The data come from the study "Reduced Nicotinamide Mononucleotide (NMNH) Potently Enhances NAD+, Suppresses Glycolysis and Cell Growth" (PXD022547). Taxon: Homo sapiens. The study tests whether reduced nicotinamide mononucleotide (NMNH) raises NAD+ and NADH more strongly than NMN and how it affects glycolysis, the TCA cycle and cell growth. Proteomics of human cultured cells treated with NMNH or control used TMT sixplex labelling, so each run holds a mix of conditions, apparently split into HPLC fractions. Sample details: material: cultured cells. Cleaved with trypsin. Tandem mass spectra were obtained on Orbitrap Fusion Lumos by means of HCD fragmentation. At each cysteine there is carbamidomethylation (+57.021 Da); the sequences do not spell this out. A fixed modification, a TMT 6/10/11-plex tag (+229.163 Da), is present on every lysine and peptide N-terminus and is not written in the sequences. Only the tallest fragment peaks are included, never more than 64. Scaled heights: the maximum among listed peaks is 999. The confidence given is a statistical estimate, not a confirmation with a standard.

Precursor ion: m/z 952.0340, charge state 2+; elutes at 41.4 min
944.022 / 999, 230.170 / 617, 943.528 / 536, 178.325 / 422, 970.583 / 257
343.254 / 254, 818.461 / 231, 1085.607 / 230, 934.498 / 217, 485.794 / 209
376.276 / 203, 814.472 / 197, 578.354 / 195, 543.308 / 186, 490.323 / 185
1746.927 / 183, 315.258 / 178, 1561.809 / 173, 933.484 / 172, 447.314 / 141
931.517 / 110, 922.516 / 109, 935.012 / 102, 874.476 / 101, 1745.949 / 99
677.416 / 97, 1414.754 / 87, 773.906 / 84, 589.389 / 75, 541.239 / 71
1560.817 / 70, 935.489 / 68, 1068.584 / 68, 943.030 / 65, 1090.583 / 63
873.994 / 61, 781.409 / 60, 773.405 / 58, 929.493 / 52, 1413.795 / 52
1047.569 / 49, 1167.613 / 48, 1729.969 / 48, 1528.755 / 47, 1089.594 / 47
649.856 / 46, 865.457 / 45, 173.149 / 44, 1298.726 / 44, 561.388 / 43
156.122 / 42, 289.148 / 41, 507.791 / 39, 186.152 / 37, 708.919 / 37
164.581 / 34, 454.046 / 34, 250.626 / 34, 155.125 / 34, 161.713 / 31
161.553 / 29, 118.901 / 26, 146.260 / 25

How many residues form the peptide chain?
Residue count: 12.

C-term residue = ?
Lysine (K).

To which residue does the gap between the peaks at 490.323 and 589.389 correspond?
The residue matching the gap of 99.066 is valine (V), residue mass 99.068.

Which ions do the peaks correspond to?
mz,ion
376.276,y1
447.314,y2
578.354,y3
677.416,y4
970.583,y6
485.794,y6^2+
1085.607,y7
543.308,y7^2+
1560.817,y11
343.254,b1
490.323,b2
589.389,b3
818.461,b5
933.484,b6
1089.594,b7
1068.584,y7-NH3
315.258,a1
943.030,precursor-H2O^2+
943.528,precursor-NH3^2+
230.170,tag ion
944.022,precursor-NH3^2+ isotope

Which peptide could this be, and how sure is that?
IFVNDDRHVMAK
Confidence in the match: firm, 99%